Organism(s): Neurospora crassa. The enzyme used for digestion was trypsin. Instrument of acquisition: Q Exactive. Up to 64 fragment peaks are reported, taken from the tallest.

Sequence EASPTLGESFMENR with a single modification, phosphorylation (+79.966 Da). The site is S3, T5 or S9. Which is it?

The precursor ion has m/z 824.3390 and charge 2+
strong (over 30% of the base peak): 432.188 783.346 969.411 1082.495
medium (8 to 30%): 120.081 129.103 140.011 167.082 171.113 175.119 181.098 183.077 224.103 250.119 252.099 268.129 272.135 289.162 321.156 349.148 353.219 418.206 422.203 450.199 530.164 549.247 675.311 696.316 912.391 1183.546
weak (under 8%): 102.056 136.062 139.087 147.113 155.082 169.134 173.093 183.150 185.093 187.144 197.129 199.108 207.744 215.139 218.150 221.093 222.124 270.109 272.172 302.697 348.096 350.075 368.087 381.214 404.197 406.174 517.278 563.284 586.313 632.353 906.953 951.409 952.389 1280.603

The ion evidence from b3 at 368.087, y10 at 1183.546 and y11 at 1280.603 matches a modified S3 and not a modification on T5. On the basis of y6 at 783.346, y8 at 969.411 and y9 at 1082.495, the site that fits is S3, not S9. S3 bears the modification, and the peptide is EAS(ph)PTLGESFMENR.

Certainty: near certain, 99%
Fragment ions:
| m/z | ion |
|---|---|
| 175.119 | y1 |
| 289.162 | y2 |
| 418.206 | y3 |
| 549.247 | y4 |
| 696.316 | y5 |
| 783.346 | y6 |
| 912.391 | y7 |
| 969.411 | y8 |
| 1082.495 | y9 |
| 1183.546 | y10 |
| 1280.603 | y11 |
| 368.087 | b3 |
| 272.135 | y2-NH3 |
| 951.409 | y8-H2O |
| 952.389 | y8-NH3 |
| 675.311 | y12-H3PO4++ |
| 183.077 | b2-H2O |
| 270.109 | b3-H3PO4 |
| 350.075 | b3-H2O |
| 102.056 | a1 |
| 173.093 | a2 |
| 171.113 | LG internal |
| 181.098 | PT-H2O internal |
| 187.144 | TL-CO internal |
| 197.129 | TL-H2O internal |
| 199.108 | PT internal |
| 215.139 | TL internal |
| 120.081 | immonium F |